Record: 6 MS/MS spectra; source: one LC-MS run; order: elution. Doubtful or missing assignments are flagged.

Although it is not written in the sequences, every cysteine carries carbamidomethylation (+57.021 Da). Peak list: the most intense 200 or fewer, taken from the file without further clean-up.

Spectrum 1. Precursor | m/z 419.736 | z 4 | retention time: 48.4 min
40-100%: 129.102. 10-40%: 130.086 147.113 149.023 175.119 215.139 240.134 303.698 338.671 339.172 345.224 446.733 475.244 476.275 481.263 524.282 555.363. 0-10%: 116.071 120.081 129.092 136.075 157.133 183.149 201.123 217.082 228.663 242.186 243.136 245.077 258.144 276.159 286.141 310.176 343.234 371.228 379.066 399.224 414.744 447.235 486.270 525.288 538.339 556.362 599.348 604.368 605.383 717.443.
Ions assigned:
129.102	y1-H2O+
147.113	y1+
476.275	y4+
130.086	y1-NH3+
481.263	y8++
343.234	a3+
258.144	y2-H2O+
717.443	y6+
604.368	y5+
242.186	b2+
371.228	b3+
276.159	y2+
414.744	y7-H2O++
Possible peptides:
  IKEITEDELKSLEK as its M+1 isotope, near certain, 99%
Elemental formula: C73H127N17O27 | Explained intensity: 40% | Backbone bonds with an ion: 8 of 13 | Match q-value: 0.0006

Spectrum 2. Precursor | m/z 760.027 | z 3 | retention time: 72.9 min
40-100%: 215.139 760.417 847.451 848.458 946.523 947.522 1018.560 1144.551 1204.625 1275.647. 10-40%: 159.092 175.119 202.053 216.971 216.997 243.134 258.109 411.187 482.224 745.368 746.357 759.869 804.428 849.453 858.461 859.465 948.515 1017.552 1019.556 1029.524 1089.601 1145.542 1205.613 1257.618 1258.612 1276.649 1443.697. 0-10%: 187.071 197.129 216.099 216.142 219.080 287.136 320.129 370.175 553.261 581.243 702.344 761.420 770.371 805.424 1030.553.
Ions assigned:
1144.551	y11+
1257.618	y12+
159.092	imm W
745.368	y7+
1029.524	y10+
1258.612	y12+ iso1
858.461	y8+
1443.697	y13+
859.465	y8+ iso1
370.175	b4-CH4SO+
770.371	b8-CH4SO+
219.080	b2+
320.129	b3+
287.136	int TNA
Possible peptides:
  AM(+15.99)TNATVEWIDGNLGAHTTMK as its M+1 isotope, very likely, 90%
Elemental formula: C96H153N27O33S2 | Explained intensity: 21% | Backbone bonds with an ion: 8 of 20 | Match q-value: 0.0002

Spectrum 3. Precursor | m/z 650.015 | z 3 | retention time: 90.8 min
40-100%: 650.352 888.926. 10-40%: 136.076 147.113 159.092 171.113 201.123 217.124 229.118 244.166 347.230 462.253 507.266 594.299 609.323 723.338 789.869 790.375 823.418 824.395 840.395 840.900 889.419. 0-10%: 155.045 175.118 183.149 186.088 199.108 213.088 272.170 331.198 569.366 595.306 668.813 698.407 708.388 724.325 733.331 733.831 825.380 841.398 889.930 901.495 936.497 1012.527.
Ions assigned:
823.418	y7+
609.323	y5+
347.230	y3+
147.113	y1+
462.253	y4+
708.388	y6+
936.497	y8+
698.407	b6+
1012.527	b9+
569.366	b5+
Possible peptides:
  KLDLVEEGQLDVFN(+0.98)SLK, near certain, 99%
Elemental formula: C87H142N20O30 | Explained intensity: 19% | Backbone bonds with an ion: 9 of 16 | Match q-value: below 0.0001

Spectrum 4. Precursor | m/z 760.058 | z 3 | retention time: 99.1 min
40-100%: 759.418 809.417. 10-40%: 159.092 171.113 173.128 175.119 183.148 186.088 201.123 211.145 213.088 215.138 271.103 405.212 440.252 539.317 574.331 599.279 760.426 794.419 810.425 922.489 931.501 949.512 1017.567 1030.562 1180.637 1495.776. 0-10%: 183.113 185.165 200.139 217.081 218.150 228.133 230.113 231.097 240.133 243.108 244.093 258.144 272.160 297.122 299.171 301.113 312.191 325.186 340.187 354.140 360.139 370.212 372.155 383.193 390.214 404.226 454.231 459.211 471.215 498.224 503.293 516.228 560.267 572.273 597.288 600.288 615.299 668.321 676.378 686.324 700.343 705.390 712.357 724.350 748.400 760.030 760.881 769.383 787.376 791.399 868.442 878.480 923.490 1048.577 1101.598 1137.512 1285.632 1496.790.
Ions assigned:
809.417	y7+
810.425	y7+ iso1
599.279	y5+
922.489	y8+
440.252	int PITQ
539.317	int PITQV
271.103	y2+
405.212	y7++
791.399	y7-H2O+
498.224	y4+
676.378	int PITQVH
712.357	y6+
272.160	int VAT
360.139	int TEE
923.490	y8+ iso1
868.442	b9-H2O+
597.288	b6-H2O+
301.113	int DGQ
787.376	b8+
615.299	b6+
258.144	b3+
516.228	b5+
312.191	int PIT
769.383	b8-H2O+
668.321	b7-H2O+
686.324	b7+
600.288	y5+ iso1
240.133	b3-H2O+
244.093	int ADG
Possible peptides:
  GVTEEVATVADGQVLPITQVHD, near certain, 99%
Elemental formula: C98H160N26O36 | Explained intensity: 38% | Backbone bonds with an ion: 11 of 21 | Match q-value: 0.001

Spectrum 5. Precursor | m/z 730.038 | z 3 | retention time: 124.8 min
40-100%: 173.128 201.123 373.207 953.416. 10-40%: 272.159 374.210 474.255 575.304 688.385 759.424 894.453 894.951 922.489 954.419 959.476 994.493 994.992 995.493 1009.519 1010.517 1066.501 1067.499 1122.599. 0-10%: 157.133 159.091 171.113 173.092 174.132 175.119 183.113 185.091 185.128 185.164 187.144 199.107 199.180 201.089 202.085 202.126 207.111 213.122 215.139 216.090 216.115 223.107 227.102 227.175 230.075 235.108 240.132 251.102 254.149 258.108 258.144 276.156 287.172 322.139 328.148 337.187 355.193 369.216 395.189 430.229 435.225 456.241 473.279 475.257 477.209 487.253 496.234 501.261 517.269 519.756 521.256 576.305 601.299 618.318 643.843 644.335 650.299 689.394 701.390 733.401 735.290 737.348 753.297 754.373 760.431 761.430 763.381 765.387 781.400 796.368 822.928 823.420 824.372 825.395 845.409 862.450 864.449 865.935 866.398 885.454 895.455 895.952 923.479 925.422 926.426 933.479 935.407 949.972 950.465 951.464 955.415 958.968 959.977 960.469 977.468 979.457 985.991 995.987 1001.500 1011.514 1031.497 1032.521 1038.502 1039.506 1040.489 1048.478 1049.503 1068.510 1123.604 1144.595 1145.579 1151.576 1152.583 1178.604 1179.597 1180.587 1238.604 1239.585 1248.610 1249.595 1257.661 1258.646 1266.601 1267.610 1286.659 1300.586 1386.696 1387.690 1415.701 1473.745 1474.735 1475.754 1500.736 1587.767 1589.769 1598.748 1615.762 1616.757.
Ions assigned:
173.128	a2+
373.207	y3+
953.416	b10+
201.123	b2+
1009.519	y9+
1066.501	b11+
994.493	y19++
994.992	y19++ iso1
759.424	y7+
954.419	b10+ iso1
688.385	y6+
894.453	y17++
894.951	y17++ iso1
922.489	y8+
1010.517	y9+ iso1
474.255	y4+
1067.499	b11+ iso1
575.304	y5+
995.493	y19++ iso2
959.476	y18++ iso1
374.210	y3+ iso1
272.159	b3+
1122.599	y10+
1038.502	a11+
227.102	int PE
1179.597	b12+
223.107	int SY-CO
1248.610	b13-H2O+
760.431	y7+ iso1
958.968	y18++
925.422	a10+
174.132	a2+ iso1
689.394	y6+ iso1
199.180	int II-CO
1473.745	y13+
895.455	y17++ iso2
1123.604	y10+ iso1
959.977	y18++ iso2
251.102	int SY
1387.690	y12+ iso1
1266.601	b13+
258.144	y2-H2O+
199.107	int TP
1039.506	a11+ iso1
1048.478	b11-H2O+
475.257	y4+ iso1
955.415	b10+ iso2
276.156	y2+
227.175	int II
355.193	y3-H2O+
576.305	y5+ iso1
1068.510	b11+ iso2
322.139	int SYA
1386.696	y12+
215.139	int LT
885.454	y17-H2O++
456.241	y4-H2O+
1011.514	y9+ iso2
926.426	a10+ iso1
185.128	int LA
187.144	int LT-CO
949.972	y18-H2O++
865.935	y16++
761.430	y7+ iso2
995.987	y19++ iso3
202.126	b2+ iso1
157.133	int LA-CO
235.108	int YA
258.108	int AEG
1267.610	b13+ iso1
985.991	y19-NH3++
895.952	y17++ iso3
1500.736	b15+
935.407	b10-H2O+
171.113	int GL
207.111	int YA-CO
435.225	int ISYA
328.148	int TPE
254.149	b3-H2O+
183.113	b2-H2O+
Possible peptides:
  SLAEGSGLSEIISYALTTPEK, carrying a sodium ion in place of a proton (+21.982 Da) at an undetermined site, very likely, 90%

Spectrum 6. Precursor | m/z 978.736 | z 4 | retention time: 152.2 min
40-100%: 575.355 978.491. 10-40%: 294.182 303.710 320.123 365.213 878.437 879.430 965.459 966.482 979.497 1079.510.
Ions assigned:
575.355	y5+
320.123	b3+
1079.510	y10+
965.459	y9+
294.182	y2+
878.437	y8+
365.213	y3+
Possible peptides:
  GDFVSLAEQAVQQGIAFKGDSLEELAQNSGMDPIAFK as its M+1 isotope, toss-up, 55%

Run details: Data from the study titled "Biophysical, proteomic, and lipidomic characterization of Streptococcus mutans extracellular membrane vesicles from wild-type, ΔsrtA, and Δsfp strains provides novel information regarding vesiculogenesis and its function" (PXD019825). The sample was obtained from Streptococcus mutans serotype C. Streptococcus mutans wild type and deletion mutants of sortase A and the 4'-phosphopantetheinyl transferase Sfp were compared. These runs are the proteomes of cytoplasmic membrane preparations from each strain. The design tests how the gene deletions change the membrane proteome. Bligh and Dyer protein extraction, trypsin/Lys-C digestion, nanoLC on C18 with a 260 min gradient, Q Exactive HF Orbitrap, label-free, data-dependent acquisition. Sample details: material: cytoplasmic membrane; medium: Terleckyj defined medium; genotype: srtA deletion. Cleaved with trypsin. The mass spectrometer was Q Exactive HF.